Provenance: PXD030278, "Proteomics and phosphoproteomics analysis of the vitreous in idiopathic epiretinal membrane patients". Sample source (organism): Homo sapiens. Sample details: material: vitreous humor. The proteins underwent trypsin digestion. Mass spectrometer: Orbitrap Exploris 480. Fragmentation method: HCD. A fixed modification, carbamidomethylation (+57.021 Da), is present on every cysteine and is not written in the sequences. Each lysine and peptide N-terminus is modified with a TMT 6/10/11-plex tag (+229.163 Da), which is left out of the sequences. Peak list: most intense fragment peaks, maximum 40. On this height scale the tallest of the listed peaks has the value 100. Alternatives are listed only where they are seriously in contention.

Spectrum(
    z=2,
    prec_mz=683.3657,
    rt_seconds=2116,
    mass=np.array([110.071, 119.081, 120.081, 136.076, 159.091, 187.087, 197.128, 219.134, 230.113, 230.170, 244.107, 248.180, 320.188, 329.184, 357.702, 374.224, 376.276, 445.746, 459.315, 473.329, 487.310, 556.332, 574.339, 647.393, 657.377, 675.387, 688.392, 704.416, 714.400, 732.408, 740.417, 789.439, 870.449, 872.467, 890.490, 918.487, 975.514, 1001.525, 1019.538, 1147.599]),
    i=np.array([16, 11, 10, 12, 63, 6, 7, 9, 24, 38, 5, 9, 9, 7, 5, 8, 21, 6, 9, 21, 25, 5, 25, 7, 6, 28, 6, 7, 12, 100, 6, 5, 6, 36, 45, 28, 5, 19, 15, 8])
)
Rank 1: SGLSTGWTQLS
How sure: 99%
Alternative assignments: none
Calculated monoisotopic mass: 1364.7139 Da; Precursor mass error: +2.2 ppm; Matched intensity: 71%; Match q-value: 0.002; From protein: Alpha-1B-glycoprotein (A1BG, P04217); Residues: 95-105; Precursor neutral mass: 1364.717 Da; Termini: one end was not made by the enzyme
Ion assignments:
* 219.13 = y2
* 374.22 = b2
* 487.31 = b3
* 574.34 = b4
* 675.39 = b5
* 732.41 = b6
* 918.49 = b7
* 1019.54 = b8
* 1147.60 = b9
* 329.18 = y3-H2O
* 556.33 = b4-H2O
* 657.38 = b5-H2O
* 714.40 = b6-H2O
* 1001.53 = b8-H2O
* 459.32 = a3
* 647.39 = a5
* 704.42 = a6
* 890.49 = a7
* 230.11 = internal TQ
* 244.11 = internal GW
* 159.09 = immonium W
* 230.17 = intact tag